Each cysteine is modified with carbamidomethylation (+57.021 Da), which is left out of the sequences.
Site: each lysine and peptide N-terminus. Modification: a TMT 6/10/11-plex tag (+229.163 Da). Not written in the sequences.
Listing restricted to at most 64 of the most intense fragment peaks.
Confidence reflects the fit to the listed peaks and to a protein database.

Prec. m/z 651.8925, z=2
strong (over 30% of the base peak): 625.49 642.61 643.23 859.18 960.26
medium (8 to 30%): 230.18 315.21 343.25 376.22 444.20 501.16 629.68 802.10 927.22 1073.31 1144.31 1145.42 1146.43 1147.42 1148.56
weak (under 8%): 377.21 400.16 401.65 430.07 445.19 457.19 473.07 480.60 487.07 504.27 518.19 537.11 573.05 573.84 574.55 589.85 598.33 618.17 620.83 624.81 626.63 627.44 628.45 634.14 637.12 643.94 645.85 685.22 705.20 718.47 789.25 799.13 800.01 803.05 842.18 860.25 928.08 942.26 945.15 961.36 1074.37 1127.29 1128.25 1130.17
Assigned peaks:
ion	m/z
a1	315.21
b1	343.25
y1	376.22
y1 13C	377.21
y5^2	401.65
y6^2	430.07
b2	444.20
b2 13C	445.19
y7^2	480.60
b3	501.16
y2	504.27
y3	618.17
precursor-H2O^2	642.61
b5	685.22
y4	705.20
b6	799.13
b6 13C	800.01
y5	802.10
y5 13C	803.05
y6	859.18
y6 13C	860.25
b7	927.22
b7 13C	928.08
y7-H2O	942.26
y7	960.26
y7 13C	961.36
Match: LTGPSNQK 0.99
PTMs: only the fixed ones
Mass error: -0.3 ppm
Matched intensity: 47%
Bonds covered: 7 of 7
Measured neutral mass: 1301.770 Da
Residues whose order the peaks leave open: none

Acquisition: This one is from Mus musculus. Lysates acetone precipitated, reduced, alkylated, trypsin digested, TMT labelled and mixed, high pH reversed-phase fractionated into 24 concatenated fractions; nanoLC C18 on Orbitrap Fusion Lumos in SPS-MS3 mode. Proteolysis: trypsin. Peptides were fragmented with CID. Fragment m/z values are accurate only to about 0.5.